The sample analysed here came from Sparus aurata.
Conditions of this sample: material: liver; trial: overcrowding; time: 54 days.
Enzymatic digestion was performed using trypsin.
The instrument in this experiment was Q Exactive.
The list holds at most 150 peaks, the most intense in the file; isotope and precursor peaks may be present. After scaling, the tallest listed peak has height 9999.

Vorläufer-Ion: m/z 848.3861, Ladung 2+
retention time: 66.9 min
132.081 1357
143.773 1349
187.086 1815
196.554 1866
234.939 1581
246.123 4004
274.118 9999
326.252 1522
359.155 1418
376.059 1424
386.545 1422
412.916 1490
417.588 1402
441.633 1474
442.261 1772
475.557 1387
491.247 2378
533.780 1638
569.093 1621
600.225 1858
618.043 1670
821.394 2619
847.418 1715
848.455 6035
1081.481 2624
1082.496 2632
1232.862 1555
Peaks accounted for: y5+ = 491.247; y8+ +TQT = 821.394; y10+ +ME = 1081.481; b2+ +SW = 274.118; a2+ = 246.123; internal ETQ = 359.155
Interpretation: SWVNQMETQTGEASK [fairly high, 90%]
Modified residues: none | Formula: C70H110N20O27S | Monoisotopic mass: 1694.7570 Da | Intensity explained: 37% | Bonds covered: 4 of 14 | Protein: IQ motif containing GTPase activating protein 1 (IQGAP1, A0A671W2W0) | Position in protein: 1175-1189 | Organism: Sparus aurata | Observed mass: 1694.758 Da | Residues whose order the peaks leave open: S1-W2, V3-Q5, M6-E7, T8-T10, G11-K15